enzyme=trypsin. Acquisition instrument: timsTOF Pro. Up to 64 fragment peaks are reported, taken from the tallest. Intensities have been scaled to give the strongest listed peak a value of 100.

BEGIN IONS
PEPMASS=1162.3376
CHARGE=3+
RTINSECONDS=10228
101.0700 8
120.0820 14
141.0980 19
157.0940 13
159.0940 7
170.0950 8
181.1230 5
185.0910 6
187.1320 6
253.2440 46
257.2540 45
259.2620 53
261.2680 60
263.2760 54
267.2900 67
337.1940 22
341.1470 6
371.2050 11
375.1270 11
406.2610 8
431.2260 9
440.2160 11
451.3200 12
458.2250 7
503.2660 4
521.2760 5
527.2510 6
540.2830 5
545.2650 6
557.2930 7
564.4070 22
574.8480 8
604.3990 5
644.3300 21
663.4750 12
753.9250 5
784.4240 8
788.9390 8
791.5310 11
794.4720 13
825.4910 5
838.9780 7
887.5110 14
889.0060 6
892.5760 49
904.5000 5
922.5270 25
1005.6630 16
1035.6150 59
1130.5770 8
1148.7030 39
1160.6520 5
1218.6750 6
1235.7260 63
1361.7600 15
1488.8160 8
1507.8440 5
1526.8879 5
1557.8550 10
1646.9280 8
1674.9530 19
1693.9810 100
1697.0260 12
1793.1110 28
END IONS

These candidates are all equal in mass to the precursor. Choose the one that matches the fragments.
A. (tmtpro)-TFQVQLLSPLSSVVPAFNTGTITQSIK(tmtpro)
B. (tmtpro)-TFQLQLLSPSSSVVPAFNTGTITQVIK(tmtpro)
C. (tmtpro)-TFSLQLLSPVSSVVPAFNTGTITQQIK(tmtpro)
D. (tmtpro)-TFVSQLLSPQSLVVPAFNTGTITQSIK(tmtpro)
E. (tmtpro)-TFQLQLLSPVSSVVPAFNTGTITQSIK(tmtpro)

Option B.

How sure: almost certain, 99%
Interpreted peaks: 101.0700 -> Q immonium; 120.0820 -> F immonium; 185.0910 -> internal-SP; 406.2610 -> b1; 451.3200 -> y1; 458.2250 -> internal-PSSSV; 557.2930 -> internal-PSSSVV; 564.4070 -> y2; 663.4750 -> y3; 791.5310 -> y4; 794.4720 -> b4; 838.9780 -> y13-NH3^2; 892.5760 -> y5; 922.5270 -> b5; 1005.6630 -> y6; 1035.6150 -> b6; 1148.7030 -> b7; 1160.6520 -> y20-NH3^2; 1235.7260 -> b8; 1488.8160 -> b11-H2O; 1674.9530 -> b13-H2O; 1693.9810 -> y13